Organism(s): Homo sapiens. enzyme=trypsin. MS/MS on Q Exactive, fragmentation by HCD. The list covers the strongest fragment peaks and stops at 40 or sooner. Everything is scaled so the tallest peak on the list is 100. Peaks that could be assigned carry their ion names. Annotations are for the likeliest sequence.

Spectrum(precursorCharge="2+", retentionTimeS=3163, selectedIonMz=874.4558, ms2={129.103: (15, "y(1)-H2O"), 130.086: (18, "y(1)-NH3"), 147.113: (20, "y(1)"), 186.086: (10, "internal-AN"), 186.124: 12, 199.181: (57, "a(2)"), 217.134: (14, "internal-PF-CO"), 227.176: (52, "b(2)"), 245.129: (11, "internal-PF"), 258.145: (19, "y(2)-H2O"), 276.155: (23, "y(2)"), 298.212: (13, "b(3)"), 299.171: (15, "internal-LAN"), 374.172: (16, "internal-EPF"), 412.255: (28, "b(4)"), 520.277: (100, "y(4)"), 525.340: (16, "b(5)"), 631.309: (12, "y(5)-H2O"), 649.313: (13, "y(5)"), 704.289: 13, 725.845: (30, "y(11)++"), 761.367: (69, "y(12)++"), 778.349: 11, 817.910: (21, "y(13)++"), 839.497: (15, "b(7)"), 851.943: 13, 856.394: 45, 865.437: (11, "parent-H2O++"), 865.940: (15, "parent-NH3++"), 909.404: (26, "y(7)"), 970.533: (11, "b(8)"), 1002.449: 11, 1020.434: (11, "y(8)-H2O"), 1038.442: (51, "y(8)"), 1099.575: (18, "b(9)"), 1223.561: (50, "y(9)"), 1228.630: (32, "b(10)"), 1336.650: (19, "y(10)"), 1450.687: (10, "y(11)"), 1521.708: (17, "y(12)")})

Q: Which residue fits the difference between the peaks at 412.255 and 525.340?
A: The two peaks differ by 113.085; this matches leucine or isoleucine (L/I), residue mass 113.084.

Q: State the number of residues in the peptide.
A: The peptide has 14 residues.

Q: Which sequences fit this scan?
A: LLANLK(+57.02)EMEEPFEK
Chance of being right: 0.90

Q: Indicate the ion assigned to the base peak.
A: m/z 520.277 is labelled y(4), which refers to the last 4 residues (PFEK), charge 1+.

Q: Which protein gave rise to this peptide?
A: Adenylosuccinate lyase (ADSL, P30566), residues 271 to 284.

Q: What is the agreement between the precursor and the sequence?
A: Compared with the calculated m/z (874.4504), the error amounts to +6.2 ppm.

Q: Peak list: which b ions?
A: b2, b3, b4, b5, b7, b8, b9 and b10.